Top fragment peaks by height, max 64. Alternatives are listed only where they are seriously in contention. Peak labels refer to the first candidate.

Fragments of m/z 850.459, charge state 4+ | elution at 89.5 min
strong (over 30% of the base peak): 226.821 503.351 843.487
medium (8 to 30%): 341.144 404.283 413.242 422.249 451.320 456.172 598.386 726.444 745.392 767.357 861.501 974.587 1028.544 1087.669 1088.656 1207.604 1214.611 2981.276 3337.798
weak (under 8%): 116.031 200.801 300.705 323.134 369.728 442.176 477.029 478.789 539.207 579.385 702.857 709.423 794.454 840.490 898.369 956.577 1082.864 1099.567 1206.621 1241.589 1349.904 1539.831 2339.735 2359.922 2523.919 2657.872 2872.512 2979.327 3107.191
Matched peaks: {"internal-PEN-H2O": 323.134, "internal-PEN": 341.144, "b1+": 404.283, "y1+": 451.320, "internal-PEND": 456.172, "b2+": 503.351, "y2+": 598.386, "y3-NH3+": 709.423, "y3+": 726.444, "y4+": 840.490, "b6-H2O+": 843.487, "b6+": 861.501, "b7-H2O+": 956.577, "b7+": 974.587, "y6+": 1028.544, "b8+": 1087.669, "y8+": 1214.611}
Leading candidate: [TMTpro]-VVPSSSLIPENDPTLLFAN[Deamidated]AGMNQFK[TMTpro] [85%]; else [TMTpro]-VVPSSSLIPEN[Deamidated]DPTLLFANAGMNQFK[TMTpro] [5%]
Mods: a TMTpro tag on the N-terminus, deamidation on N19 and a TMTpro tag on K26 | Elemental formula: C141[13C]14H246N32[15N]4O46S | Monoisotopic mass: 3397.8089 Da | Share of listed intensity explained: 46% | Protein: Alanine--tRNA ligase (alaS, P61698) | Protein positions: 21-46 | Protein's organism: Bdellovibrio bacteriovorus | Order not fixed by the main ion series: P3-S6, P9-A18, N19-A20, G21-M22

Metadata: Digested with trypsin. Acquisition instrument: Orbitrap Fusion Lumos.